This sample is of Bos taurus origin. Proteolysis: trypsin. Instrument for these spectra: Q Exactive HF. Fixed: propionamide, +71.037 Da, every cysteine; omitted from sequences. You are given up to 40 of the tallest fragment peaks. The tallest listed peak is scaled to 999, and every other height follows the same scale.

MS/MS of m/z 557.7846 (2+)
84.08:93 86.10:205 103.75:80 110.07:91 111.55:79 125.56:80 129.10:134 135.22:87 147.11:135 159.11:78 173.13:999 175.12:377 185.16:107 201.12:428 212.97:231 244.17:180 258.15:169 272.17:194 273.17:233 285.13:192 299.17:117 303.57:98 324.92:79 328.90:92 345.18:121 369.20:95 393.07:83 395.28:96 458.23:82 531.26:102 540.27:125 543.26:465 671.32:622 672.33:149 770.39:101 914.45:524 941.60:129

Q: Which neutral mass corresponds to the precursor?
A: First m/z − 1.00728, then × 2: 1113.555 Da.

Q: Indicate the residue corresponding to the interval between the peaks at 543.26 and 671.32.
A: gap=128.06; residue=glutamine (Q); residue mass=128.06

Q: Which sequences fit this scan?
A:
1. SLGSVQSSGHR, probability 99%

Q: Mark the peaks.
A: 175.12 = y1 | 369.20 = y3 | 543.26 = y5 | 671.32 = y6 | 770.39 = y7 | 914.45 = y9 | 201.12 = b2 | 258.15 = b3 | 345.18 = b4 | 173.13 = a2 | 86.10 = imm(L/I) | 110.07 = imm(H)

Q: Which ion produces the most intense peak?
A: The signal at m/z 173.13 corresponds to a2, namely the first 2 residues (SL), charge 1+, minus CO.